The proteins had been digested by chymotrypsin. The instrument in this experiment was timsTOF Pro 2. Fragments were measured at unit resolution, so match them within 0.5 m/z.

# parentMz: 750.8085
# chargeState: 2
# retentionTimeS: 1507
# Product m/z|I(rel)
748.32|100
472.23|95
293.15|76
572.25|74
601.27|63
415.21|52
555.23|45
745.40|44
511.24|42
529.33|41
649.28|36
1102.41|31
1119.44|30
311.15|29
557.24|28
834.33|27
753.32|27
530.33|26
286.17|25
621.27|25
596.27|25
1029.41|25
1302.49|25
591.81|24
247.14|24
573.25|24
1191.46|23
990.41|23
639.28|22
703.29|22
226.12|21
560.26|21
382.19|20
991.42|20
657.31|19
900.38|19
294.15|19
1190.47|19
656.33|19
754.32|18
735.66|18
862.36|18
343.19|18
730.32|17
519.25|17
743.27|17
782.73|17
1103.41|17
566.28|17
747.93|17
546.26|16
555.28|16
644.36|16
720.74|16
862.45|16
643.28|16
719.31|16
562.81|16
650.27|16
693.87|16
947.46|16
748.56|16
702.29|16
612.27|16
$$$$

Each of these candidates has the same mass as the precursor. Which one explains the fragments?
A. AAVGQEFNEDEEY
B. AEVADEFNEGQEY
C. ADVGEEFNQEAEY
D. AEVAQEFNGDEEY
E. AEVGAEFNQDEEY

Candidate C.

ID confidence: near certain
Peak annotations: 286.17 (b3) | 293.15 (y2-H2O) | 311.15 (y2) | 343.19 (b4) | 382.19 (y3) | 472.23 (b5) | 511.24 (y4) | 601.27 (b6) | 621.27 (y5-H2O) | 639.28 (y5) | 730.32 (b7-H2O) | 748.32 (b7) | 753.32 (y6) | 834.33 (a8) | 862.36 (b8) | 900.38 (y7) | 990.41 (b9) | 1029.41 (y8) | 1102.41 (b10-NH3) | 1103.41 (b10-NH3 iso1) | 1119.44 (b10) | 1190.47 (b11) | 1302.49 (b12-NH3)